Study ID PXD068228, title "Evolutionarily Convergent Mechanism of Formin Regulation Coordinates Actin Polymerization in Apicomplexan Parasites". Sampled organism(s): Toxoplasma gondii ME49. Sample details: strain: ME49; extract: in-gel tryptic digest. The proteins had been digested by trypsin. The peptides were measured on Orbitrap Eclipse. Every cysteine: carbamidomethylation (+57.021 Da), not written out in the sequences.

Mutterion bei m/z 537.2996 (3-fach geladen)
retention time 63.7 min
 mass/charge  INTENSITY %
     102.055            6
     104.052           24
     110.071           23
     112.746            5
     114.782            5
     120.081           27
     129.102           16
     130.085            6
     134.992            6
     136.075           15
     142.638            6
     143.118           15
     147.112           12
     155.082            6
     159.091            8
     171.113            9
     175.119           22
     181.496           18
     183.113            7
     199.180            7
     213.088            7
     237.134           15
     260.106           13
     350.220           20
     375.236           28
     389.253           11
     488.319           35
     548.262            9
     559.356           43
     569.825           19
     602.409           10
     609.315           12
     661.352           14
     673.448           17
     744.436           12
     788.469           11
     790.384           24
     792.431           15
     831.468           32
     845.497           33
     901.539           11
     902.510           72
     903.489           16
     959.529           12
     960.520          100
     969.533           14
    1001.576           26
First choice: MQLVHVASGQALSLR
Assignment confidence: almost certain
Explained intensity: 48%
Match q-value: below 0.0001
Precursor neutral mass: 1608.877 Da
Order taken from the database: M1-Q2, L3-V4, G9-Q10, S13-L14
Matched peaks: 902.51: y9 | 559.36: y5 | 488.32: y4 | 831.47: y8 | 375.24: y3 | 1001.58: y10 | 104.05: imm. M | 110.07: imm. H | 175.12: y1 | 350.22: int. LVH | 569.83: y11^2 | 143.12: int. VA-CO | 237.13: int. VH | 260.11: b2 | 744.44: y7 | 609.32: b5 | 171.11: int. VA